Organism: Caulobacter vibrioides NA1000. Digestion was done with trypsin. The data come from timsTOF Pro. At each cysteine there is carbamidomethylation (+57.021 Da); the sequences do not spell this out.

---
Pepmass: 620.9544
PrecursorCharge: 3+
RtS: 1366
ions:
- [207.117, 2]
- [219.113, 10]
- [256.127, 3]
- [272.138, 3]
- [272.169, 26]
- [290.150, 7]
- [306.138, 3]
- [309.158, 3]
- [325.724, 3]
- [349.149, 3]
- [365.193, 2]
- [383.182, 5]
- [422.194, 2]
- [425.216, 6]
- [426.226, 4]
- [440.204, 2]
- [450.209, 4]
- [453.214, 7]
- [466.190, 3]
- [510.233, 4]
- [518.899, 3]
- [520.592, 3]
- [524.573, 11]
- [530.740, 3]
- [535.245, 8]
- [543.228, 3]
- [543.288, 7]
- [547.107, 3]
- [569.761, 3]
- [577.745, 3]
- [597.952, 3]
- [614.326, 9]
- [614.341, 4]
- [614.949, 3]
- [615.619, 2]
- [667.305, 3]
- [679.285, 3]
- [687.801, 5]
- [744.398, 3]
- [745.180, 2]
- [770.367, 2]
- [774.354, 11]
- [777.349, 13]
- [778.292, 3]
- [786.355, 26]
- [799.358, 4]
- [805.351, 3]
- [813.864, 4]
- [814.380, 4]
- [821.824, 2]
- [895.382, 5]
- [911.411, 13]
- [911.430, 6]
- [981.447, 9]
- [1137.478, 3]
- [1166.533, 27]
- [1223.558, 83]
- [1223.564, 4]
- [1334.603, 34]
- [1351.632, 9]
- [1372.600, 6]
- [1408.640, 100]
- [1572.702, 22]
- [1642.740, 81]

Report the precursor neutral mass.
The neutral mass is 1859.841 Da, from (m/z − 1.00728) × 3.

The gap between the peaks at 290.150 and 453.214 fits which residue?
The distance between the peaks is 163.064, which fits the residue mass of tyrosine (Y), 163.063.

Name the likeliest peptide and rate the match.
1. AFAYGQGPSAHCAAAEPR - 0.99

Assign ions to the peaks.
y2	272.169
y5	543.288
y6	614.326
y7	774.354
y8	911.411
y10++	535.245
y11	1166.533
y12	1223.558
y14	1408.640
y15++	786.355
y15+++	524.573
y16	1642.740
b2	219.113
b3	290.150
b4	453.214
b5	510.233
y13-NH3	1334.603
y13-H2O++	667.305
y15-H2O++	777.349
b3-H2O	272.138
a4	425.216
precursor-H2O+++	614.949
int. PSA	256.127
int. YGQ	349.149